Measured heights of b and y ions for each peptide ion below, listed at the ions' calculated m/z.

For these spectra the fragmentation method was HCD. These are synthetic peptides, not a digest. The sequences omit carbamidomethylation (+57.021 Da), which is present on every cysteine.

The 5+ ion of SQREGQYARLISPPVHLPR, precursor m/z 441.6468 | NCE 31
175.119  37 y1
216.098  9 b2
261.661  66 y4++
272.172  49 y2
279.635  5 b5++
359.722  19 y6++
372.199  4 b3
385.256  56 y3
397.207  3 b10+++
408.248  48 y7++
451.764  8 y8++
452.614  20 y12+++
463.913  7 b12+++
506.968  46 y13+++
522.315  100 y4
558.263  10 b5
595.307  5 b10++
621.383  21 y5
651.849  29 b11++
695.365  21 b12++
718.436  40 y6
815.489  7 y7

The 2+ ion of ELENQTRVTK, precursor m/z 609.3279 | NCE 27
147.113  50 y1
243.134  51 b2
248.160  62 y2
347.229  19 y3
372.177  18 b3
423.743  34 y7++
436.217  10 b7++
485.751  9 b8++
488.265  100 y8++
503.330  21 y4
536.275  19 b9++
544.807  75 y9++
604.378  51 y5
614.278  6 b5
732.436  33 y6
846.479  84 y7
871.427  18 b7
970.495  43 b8
975.522  90 y8
1071.543  46 b9

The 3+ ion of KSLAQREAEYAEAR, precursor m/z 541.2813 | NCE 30
175.119  2 y1
216.134  2 b2
246.156  13 y2
305.153  1 y5++
329.218  1 b3
342.711  1 b6++
375.199  1 y3
400.255  1 b4
407.233  1 b7++
442.751  1 b8++
446.236  3 y4
507.272  2 b9++
547.765  1 y9++
588.804  1 b10++
609.299  4 y5
611.794  5 y10++
624.323  2 b11++
647.313  16 y11++
688.844  6 b12++
703.855  30 y12++
724.362  1 b13++
747.371  100 y13++
809.379  1 y7
938.421  1 y8
1013.537  1 b9

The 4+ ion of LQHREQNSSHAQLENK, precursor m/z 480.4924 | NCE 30
147.113  11 y1
242.150  16 b2
261.156  17 y2
406.531  9 b10+++
430.210  6 b11+++
472.896  17 b12+++
503.282  9 y4
510.590  6 b13+++
540.763  7 b9++
559.940  100 y14+++
602.626  26 y15+++
609.292  8 b10++
631.341  6 y5
644.811  10 b11++
702.378  12 y6
708.840  11 b12++
829.903  6 b14++

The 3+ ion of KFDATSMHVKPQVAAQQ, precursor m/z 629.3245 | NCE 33
147.076  100 y1
275.135  12 y2
276.171  7 b2
282.145  1 b5++
346.172  4 y3
391.198  9 b3
417.209  2 y4
435.246  1 y8++
459.711  13 b8++
462.235  3 b4
509.245  5 b9++
553.309  1 y10++
563.282  4 b5
573.292  3 b10++
621.819  3 b11++
644.336  3 y6
650.314  3 b6
662.346  1 y12++
685.848  8 b12++
712.869  4 y13++
735.382  10 b13++
741.389  6 y7
748.388  3 y14++
770.901  11 b14++
781.355  10 b7
805.901  1 y15++
806.419  14 b15++
869.484  2 y8
870.448  7 b16++
879.436  2 y16++
918.414  7 b8
1017.482  12 b9
1145.577  3 b10

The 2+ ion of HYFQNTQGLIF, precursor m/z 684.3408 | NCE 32
166.086  97 y1
279.170  30 y2
301.130  10 b2
396.177  16 b6++
448.198  15 b3
488.717  57 b8++
690.299  20 b5
791.347  13 b6
919.406  13 b7
976.427  100 b8
1089.511  44 b9

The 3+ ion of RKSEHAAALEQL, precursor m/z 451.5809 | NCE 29
132.102  24 y1
260.160  4 y2
285.203  1 b2
319.672  1 b5++
355.191  6 b6++
390.709  24 b7++
426.228  100 b8++
426.732  39 y8++
482.770  83 b9++
491.254  3 y9++
501.278  1 b4
547.291  68 b10++
573.324  1 y5
611.320  19 b11++
638.337  2 b5
709.374  2 b6
780.411  3 b7
851.448  4 b8
852.457  1 y8
964.532  1 b9
1093.575  2 b10

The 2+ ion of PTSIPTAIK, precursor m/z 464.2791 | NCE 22
147.113  15 y1
199.108  60 b2
260.197  4 y2
286.140  10 b3
331.234  2 y3
399.224  14 b4
415.753  2 y8++
529.334  55 y5
597.324  1 b6
642.419  9 y6
668.361  6 b7
729.451  100 y7
781.445  4 b8
830.498  54 y8

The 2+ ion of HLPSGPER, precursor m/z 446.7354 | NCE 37
175.119  16 y1
251.150  46 b2
321.664  3 y6++
401.214  2 y3
458.236  5 y4
545.268  7 y5
642.321  100 y6
755.405  7 y7

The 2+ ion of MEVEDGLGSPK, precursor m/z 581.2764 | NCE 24
147.113  18 y1
244.166  18 y2
261.090  100 b2
331.198  5 y3
360.159  21 b3
388.219  6 y4
451.235  13 y9++
489.201  5 b4
515.756  5 y10++
558.325  16 y6
673.352  22 y7
802.394  48 y8
901.463  90 y9
1030.505  16 y10

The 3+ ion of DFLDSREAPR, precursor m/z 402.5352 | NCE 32
175.119  5 y1
263.103  4 b2
272.172  4 y2
314.680  1 y5++
343.209  5 y3
358.196  100 y6++
376.187  1 b3
415.709  29 y7++
472.251  55 y4
545.786  3 y9++